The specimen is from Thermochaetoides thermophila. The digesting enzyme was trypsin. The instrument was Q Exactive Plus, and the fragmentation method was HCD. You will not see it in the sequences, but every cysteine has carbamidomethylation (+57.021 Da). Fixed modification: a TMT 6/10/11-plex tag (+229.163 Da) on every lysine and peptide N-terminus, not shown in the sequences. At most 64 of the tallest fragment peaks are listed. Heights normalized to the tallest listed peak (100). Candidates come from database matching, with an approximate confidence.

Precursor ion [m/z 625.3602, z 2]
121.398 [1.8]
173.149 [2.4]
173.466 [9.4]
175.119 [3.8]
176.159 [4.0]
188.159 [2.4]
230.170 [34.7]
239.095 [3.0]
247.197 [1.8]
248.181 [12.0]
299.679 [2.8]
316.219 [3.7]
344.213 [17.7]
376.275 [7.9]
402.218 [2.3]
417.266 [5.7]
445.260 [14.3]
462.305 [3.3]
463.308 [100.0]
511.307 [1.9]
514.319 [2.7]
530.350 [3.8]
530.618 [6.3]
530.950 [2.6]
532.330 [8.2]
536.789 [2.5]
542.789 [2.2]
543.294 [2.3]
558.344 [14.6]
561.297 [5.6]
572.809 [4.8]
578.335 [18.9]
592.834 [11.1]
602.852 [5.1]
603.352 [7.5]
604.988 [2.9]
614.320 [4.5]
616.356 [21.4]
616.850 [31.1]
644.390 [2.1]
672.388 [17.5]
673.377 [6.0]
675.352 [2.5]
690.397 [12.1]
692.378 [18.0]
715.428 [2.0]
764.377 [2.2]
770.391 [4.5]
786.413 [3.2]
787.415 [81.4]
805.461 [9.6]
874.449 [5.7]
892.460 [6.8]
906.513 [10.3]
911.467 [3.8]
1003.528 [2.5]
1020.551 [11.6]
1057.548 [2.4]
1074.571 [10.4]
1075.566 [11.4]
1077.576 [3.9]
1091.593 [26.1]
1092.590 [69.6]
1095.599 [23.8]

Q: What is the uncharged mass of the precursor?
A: The calculation (m/z − 1.00728) × 2 returns 1248.706 Da.

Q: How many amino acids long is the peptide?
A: Length: 7 residues.

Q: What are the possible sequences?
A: NTLNDSK - 99%

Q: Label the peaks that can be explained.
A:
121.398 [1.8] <?>
173.149 [2.4] <?>
173.466 [9.4] <?>
175.119 [3.8] <?>
176.159 [4.0] <?>
188.159 [2.4] <?>
230.170 [34.7] <tag ion>
239.095 [3.0] <?>
247.197 [1.8] <?>
248.181 [12.0] <?>
299.679 [2.8] <?>
316.219 [3.7] <a1>
344.213 [17.7] <b1>
376.275 [7.9] <y1>
402.218 [2.3] <?>
417.266 [5.7] <a2>
445.260 [14.3] <b2>
462.305 [3.3] <?>
463.308 [100.0] <y2>
511.307 [1.9] <?>
514.319 [2.7] <?>
530.350 [3.8] <a3>
530.618 [6.3] <?>
530.950 [2.6] <?>
532.330 [8.2] <?>
536.789 [2.5] <?>
542.789 [2.2] <?>
543.294 [2.3] <?>
558.344 [14.6] <b3>
561.297 [5.6] <?>
572.809 [4.8] <?>
578.335 [18.9] <y3>
592.834 [11.1] <?>
602.852 [5.1] <?>
603.352 [7.5] <?>
604.988 [2.9] <?>
614.320 [4.5] <?>
616.356 [21.4] <parent-H2O++>
616.850 [31.1] <parent-NH3++>
644.390 [2.1] <a4>
672.388 [17.5] <b4>
673.377 [6.0] <?>
675.352 [2.5] <y4-NH3>
690.397 [12.1] <?>
692.378 [18.0] <y4>
715.428 [2.0] <?>
764.377 [2.2] <?>
770.391 [4.5] <b5-NH3>
786.413 [3.2] <?>
787.415 [81.4] <b5>
805.461 [9.6] <y5>
874.449 [5.7] <b6>
892.460 [6.8] <?>
906.513 [10.3] <y6>
911.467 [3.8] <?>
1003.528 [2.5] <?>
1020.551 [11.6] <?>
1057.548 [2.4] <?>
1074.571 [10.4] <?>
1075.566 [11.4] <?>
1077.576 [3.9] <?>
1091.593 [26.1] <?>
1092.590 [69.6] <?>
1095.599 [23.8] <?>